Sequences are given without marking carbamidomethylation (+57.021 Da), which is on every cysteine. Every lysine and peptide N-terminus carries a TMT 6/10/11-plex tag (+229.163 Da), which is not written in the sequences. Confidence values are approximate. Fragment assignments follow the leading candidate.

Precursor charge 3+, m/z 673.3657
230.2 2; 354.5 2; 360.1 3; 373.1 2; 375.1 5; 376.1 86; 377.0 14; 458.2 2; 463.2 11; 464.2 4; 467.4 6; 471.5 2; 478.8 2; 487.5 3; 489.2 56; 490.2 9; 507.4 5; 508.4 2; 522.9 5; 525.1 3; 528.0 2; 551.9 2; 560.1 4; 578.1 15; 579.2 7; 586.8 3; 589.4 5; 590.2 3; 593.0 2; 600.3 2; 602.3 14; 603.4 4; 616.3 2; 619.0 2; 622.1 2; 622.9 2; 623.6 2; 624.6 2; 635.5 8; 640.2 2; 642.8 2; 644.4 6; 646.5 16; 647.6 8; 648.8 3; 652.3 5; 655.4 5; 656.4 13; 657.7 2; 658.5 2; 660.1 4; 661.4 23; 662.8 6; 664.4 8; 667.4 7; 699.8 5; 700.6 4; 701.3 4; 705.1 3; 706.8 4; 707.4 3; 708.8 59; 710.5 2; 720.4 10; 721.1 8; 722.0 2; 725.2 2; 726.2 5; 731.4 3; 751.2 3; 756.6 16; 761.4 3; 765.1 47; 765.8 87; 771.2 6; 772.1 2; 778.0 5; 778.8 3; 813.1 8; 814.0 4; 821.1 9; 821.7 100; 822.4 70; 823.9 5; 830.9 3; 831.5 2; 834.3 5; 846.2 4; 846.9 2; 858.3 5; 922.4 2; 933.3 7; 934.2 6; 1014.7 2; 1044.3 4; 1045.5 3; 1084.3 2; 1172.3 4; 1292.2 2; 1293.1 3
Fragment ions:
* 376.1 = y1 +K
* 489.2 = y2 +L
* 602.3 = y3 +L
* 731.4 = y4 +E
* 656.4 = b4
* 771.2 = b5 +D
* 858.3 = b6 +S
* 708.8 = b11++
* 765.8 = b12++ +L
* 821.7 = b13++ +L
* 635.5 = b10-H2O++
* 578.1 = b9-H2O++ or b9-NH3++
* 377.0 = y1 isotope
* 490.2 = y2 isotope
* 603.4 = y3 isotope
* 772.1 = b5 isotope
Matches: {"ANLQDSGEQDELLK": "99%"}
Chemical formula: C80[13C]8H146N20[15N]2O31; Precursor mass error: +1.0 ppm; Share of listed intensity explained: 50%; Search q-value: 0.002; Stretches of unproven order: A1-Q4, G7-D10

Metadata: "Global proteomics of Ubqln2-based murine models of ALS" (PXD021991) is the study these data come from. Species in the dataset: Homo sapiens and Mus musculus. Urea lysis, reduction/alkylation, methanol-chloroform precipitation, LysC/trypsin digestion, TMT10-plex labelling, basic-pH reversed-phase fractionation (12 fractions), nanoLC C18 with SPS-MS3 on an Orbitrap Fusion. The sample: material: hippocampus; tmt channels: Ubqln2 knockout and wild type littermates mixed; method: TMT10-plex SPS-MS3, Orbitrap Fusion; fraction: 8. The sample was digested using trypsin. Fragmentation mode: CID. Fragment tolerance: 0.5 m/z.